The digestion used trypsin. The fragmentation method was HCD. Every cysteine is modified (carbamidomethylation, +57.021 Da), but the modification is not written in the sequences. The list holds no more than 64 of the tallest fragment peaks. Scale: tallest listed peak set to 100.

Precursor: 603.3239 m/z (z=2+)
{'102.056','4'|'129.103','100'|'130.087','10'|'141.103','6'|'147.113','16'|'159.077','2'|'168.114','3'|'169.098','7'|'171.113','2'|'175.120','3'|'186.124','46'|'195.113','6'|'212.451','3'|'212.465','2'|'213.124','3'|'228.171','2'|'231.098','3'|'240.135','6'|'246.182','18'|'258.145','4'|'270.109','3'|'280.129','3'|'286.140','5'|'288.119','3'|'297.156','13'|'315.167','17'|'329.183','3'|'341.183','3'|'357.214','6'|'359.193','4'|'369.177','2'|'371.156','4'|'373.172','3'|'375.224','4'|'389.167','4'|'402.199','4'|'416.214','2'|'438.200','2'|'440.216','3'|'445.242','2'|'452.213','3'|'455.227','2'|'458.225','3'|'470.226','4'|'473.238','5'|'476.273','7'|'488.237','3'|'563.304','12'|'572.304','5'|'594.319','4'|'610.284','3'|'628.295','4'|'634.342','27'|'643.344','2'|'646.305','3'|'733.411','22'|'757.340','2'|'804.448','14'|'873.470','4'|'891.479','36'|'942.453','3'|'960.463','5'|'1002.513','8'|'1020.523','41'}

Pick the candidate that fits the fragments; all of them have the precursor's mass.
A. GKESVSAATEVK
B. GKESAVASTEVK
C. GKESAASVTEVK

B. Looking at matched b and y ions, we get 12 for A, 18 for B and 14 for C.

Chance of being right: 99%
Ion assignments: imm E 102.056 | y1-H2O 129.103 | y1-NH3 130.087 | y1 147.113 | int(SA) 159.077 | b2-H2O 168.114 | b2-NH3 169.098 | int(AV) 171.113 | b2 186.124 | y2-H2O 228.171 | int(TE) 231.098 | int(KE-H2O) 240.135 | y2 246.182 | int(KE) 258.145 | int(ESA-H2O) 270.109 | int(ESA) 288.119 | b3-H2O 297.156 | b3 315.167 | int(SAVA) 329.183 | y3-H2O 357.214 | int(VAST) 359.193 | y3 375.224 | int(ASTE) 389.167 | b4 402.199 | b9^2+ 416.214 | a5 445.242 | b5-H2O 455.227 | b5 473.238 | y4 476.273 | y5 563.304 | b6 572.304 | prec-H2O^2+ 594.319 | y6 634.342 | b7 643.344 | y7 733.411 | y8 804.448 | y9-H2O 873.470 | y9 891.479 | b10-H2O 942.453 | b10 960.463 | y10-H2O 1002.513 | y10 1020.523